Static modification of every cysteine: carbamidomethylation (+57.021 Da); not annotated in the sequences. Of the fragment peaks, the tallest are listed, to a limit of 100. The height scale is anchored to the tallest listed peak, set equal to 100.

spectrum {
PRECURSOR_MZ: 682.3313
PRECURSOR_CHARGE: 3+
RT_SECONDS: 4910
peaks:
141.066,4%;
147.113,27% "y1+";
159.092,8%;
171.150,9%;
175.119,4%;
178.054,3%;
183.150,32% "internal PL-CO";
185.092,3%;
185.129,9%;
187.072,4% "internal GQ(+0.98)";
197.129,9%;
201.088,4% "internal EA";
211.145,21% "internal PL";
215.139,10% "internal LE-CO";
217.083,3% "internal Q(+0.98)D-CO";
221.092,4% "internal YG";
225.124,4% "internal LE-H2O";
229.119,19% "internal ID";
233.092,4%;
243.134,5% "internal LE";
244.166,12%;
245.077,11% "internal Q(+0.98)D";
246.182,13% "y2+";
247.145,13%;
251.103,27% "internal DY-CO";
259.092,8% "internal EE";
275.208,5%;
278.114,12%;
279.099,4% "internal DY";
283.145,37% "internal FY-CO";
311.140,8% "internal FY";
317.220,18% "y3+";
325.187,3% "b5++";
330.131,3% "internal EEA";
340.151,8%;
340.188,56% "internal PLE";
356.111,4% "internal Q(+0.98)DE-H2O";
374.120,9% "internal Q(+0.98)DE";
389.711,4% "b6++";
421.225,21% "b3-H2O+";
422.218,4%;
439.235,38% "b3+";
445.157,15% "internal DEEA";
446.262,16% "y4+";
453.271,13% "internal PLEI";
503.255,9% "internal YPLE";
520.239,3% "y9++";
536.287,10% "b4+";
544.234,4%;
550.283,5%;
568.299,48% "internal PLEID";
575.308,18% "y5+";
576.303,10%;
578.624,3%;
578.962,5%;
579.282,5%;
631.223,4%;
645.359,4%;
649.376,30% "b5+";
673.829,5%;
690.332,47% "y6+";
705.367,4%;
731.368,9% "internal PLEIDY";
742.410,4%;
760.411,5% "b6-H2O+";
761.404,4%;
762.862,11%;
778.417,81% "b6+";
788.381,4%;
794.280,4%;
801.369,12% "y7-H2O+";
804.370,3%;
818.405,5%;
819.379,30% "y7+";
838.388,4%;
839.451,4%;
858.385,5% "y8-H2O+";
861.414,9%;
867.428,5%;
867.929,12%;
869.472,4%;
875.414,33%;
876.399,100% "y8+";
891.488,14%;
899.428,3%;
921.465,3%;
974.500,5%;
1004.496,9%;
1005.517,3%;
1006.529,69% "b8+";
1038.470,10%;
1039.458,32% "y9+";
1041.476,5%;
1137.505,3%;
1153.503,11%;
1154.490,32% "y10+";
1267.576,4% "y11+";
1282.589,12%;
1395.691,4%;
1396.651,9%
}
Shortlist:
1. KFYPLEIDYGQ(+0.98)DEEAVK | 0.99
Formula: C94H137N19O32; Intensity explained: 74%; Organism: Homo sapiens; Precursor neutral mass: 2043.972 Da; Order taken from the database: K1-Y3

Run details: Species sampled: Homo sapiens. Recorded for this sample: treatment: SP1 motif DNA; method: label-free; reduction/alkylation: DTT and iodoacetamide. Cleaved with trypsin. Tandem mass spectra were obtained by HCD.